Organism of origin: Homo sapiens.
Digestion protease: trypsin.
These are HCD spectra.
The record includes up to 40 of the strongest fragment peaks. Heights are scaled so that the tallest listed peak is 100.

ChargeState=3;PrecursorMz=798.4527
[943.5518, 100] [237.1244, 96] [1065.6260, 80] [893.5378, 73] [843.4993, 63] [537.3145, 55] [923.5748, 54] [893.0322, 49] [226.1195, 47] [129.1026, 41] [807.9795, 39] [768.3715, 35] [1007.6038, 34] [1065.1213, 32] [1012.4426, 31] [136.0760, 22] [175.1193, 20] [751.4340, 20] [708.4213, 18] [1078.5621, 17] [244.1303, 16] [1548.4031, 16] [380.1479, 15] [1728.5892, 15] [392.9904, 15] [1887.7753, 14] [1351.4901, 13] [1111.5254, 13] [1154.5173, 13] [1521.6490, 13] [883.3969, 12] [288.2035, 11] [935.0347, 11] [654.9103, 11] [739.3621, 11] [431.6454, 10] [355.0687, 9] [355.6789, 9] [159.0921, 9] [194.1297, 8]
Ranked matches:
* TYDKTVALGHRLDIVFYLLR - 0.99
Theoretical neutral mass: 2392.3267 Da
Error: +4.0 ppm
Share of listed intensity explained: 56%
Taxon: Homo sapiens
Peak annotations: 136.08 [imm. Y]; 175.12 [y1]; 237.12 [a2]; 244.13 [int. DK]; 288.20 [y2]; 380.15 [b3]; 751.43 [y12++]; 807.98 [y13++]; 843.50 [y14++]; 893.03 [y15++]; 893.54 [y15++ isotope]; 923.57 [y7]; 935.03 [y16-NH3++]; 943.55 [y16++]; 1007.60 [y17++]; 1065.12 [y18++]